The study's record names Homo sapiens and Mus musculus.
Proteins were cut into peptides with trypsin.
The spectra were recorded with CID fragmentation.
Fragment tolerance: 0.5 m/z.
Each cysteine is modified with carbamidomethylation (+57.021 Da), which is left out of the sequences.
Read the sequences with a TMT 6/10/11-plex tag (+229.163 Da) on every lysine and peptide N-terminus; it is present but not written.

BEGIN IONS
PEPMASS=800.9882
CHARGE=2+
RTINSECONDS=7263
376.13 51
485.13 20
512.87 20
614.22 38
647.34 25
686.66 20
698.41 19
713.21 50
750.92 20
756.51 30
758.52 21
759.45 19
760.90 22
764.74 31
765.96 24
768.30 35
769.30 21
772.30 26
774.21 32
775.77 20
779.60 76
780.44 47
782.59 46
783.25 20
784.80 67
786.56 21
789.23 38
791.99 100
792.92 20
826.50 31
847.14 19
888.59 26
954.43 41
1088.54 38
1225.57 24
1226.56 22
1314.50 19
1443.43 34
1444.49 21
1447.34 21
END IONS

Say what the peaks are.
376.13 -> y1; 485.13 -> a3; 614.22 -> b4; 647.34 -> y4; 713.21 -> b5; 791.99 -> p-H2O 2+; 826.50 -> b6; 888.59 -> y6; 954.43 -> b7; 1088.54 -> y8; 1225.57 -> b10; 1226.56 -> b10 isotope

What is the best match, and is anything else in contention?
GPETVLQSAIK
P(correct): 0.99